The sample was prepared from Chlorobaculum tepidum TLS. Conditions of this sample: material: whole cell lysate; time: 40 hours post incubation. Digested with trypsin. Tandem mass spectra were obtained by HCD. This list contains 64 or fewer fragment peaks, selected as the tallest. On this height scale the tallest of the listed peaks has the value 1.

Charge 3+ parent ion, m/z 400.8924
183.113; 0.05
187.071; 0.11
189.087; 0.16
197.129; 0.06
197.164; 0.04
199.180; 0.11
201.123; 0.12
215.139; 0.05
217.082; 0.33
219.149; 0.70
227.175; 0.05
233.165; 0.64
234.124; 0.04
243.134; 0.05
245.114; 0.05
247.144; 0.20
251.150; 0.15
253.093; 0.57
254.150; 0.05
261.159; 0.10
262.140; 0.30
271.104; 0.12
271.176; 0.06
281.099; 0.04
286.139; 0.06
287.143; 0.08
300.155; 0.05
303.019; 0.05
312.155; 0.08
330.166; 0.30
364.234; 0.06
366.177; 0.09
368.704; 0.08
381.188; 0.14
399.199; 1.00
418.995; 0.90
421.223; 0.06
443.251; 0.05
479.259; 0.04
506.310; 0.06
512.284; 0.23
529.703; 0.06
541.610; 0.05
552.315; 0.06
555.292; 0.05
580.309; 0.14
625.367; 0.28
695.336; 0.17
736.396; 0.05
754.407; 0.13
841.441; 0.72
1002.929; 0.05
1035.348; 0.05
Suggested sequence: VFISELIHDK
P(correct): 99%
Runners-up: n/a
Mods: none
Precursor mass error: +0.3 ppm
Explained intensity: 75%
Bonds covered: 7 of 9
From protein: Adenylylsulfate reductase, alpha subunit (apsA, Q8KE27)
Protein positions: 190-199
Organism: Chlorobaculum tepidum
Precursor neutral mass: 1199.655 Da
Order not shown by the fragments: V1-F2, D9-K10
Fragment assignments: y2 (262.140) | y3 (399.199) | y4 (512.284) | y5 (625.367) | y6 (754.407) | y7 (841.441) | y7 2+ (421.223) | b2 (247.144) | y2-NH3 (245.114) | y3-H2O (381.188) | y6-H2O (736.396) | y6-H2O 2+ (368.704) | a2 (219.149) | IS-H2O internal (183.113) | SE-CO internal (189.087) | LI-CO internal (199.180) | IS internal (201.123) | EL-CO internal (215.139) | SE internal (217.082) | LI internal (227.175) | FI-CO internal (233.165) | EL internal (243.134) | IH internal (251.150) | HD internal (253.093) | FI internal (261.159) | ISE-H2O internal (312.155) | ISE internal (330.166) | LIH internal (364.234) | IHD internal (366.177) | ISEL internal (443.251) | LIHD internal (479.259)